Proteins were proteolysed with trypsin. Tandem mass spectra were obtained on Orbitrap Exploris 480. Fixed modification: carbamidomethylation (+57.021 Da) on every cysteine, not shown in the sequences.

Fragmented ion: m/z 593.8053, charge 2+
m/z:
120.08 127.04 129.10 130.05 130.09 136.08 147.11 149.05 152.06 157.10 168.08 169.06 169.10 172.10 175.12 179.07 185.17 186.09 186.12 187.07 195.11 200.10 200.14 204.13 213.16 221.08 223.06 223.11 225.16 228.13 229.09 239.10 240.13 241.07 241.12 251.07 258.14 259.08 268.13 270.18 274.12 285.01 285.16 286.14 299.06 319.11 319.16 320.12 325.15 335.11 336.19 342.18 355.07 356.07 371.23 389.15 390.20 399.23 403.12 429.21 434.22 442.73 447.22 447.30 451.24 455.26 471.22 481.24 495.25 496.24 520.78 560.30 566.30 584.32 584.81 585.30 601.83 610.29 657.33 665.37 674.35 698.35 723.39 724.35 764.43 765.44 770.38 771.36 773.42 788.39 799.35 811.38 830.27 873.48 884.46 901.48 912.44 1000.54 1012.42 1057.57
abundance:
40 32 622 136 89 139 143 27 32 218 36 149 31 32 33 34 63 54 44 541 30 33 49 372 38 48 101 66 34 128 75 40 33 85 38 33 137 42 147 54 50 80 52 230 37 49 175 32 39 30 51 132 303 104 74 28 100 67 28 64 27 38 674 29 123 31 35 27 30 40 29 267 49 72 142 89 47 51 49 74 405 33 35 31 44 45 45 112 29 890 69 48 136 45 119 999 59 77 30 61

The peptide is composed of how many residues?
Its length is 12 residues.

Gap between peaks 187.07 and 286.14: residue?
gap=99.07; residue=valine (V); residue mass=99.07

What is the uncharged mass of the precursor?
1185.596 Da [(m/z − 1.00728) × 2].

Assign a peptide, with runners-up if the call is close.
Q[+0.9840]GVLNNIGADGK [99%]

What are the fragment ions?
129.10 [y1-18] | 130.09 [y1-17] | 147.11 [y1] | 157.10 [internal GV] | 169.06 [b2-18] | 185.17 [internal VL-28] | 186.12 [y2-18] | 187.07 [b2] | 200.14 [internal LN-28] | 204.13 [y2] | 213.16 [internal VL] | 228.13 [internal LN] | 229.09 [internal NN] | 258.14 [a3] | 268.13 [b3-18] | 270.18 [internal GVL] | 285.16 [internal NIG] | 286.14 [b3] | 319.16 [y3] | 342.18 [internal LNN] | 371.23 [a4] | 390.20 [y4] | 399.23 [b4] | 429.21 [y5-18] | 442.73 [y9-17^2+] | 447.22 [y5] | 451.24 [y9^2+] | 455.26 [internal LNNI] | 495.25 [b5-18] | 496.24 [b5-17] | 560.30 [y6] | 585.30 [precursor-17^2+] | 610.29 [b6-17] | 674.35 [y7] | 770.38 [y8-18] | 771.36 [y8-17] | 788.39 [y8] | 884.46 [y9-17] | 901.48 [y9] | 1000.54 [y10] | 1057.57 [y11]